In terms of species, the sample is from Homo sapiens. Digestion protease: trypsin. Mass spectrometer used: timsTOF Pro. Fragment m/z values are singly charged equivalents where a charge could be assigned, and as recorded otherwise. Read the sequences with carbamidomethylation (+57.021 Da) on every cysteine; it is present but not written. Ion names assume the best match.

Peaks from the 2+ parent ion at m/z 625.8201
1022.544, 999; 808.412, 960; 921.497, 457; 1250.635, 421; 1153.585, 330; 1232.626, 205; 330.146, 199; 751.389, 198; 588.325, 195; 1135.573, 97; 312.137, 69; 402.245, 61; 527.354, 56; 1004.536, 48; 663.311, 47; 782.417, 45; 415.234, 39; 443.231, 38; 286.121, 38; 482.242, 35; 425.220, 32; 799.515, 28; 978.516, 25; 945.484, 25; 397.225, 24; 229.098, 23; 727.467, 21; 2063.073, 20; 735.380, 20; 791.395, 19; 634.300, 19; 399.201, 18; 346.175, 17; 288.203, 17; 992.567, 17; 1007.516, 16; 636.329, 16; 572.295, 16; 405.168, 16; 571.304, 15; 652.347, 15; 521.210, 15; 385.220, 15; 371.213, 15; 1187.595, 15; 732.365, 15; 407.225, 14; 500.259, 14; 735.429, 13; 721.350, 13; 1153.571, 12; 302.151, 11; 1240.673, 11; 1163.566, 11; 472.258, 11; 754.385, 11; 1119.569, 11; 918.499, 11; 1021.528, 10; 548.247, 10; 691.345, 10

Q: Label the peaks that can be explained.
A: 288.20 y2 +IR, 402.25 y3 +N, 588.33 y4 +W, 751.39 y5 +Y, 808.41 y6 +G, 921.50 y7 +L, 1022.54 y8 +T, 1153.59 y9 +M, 229.10 b2 +PM, 330.15 b3 +T, 443.23 b4 +L, 500.26 b5 +G, 663.31 b6 +Y, 385.22 y3-NH3, 571.30 y4-NH3, 791.40 y6-NH3, 1004.54 y8-H2O, 1135.57 y9-H2O, 312.14 b3-H2O, 425.22 b4-H2O, 482.24 b5-H2O, 302.15 a3, 415.23 a4, 472.26 a5, 1250.64 prec, 521.21 internal GYWN

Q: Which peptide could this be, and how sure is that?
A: PMTLGYWNIR - 99%

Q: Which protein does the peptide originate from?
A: Glutathione S-transferase Mu 2 (GSTM2, P28161), residues 2 to 11.

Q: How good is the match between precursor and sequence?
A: m/z calculated: 625.8212. Resulting error: -1.7 ppm.

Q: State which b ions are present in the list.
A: b2, b3, b4, b5 and b6.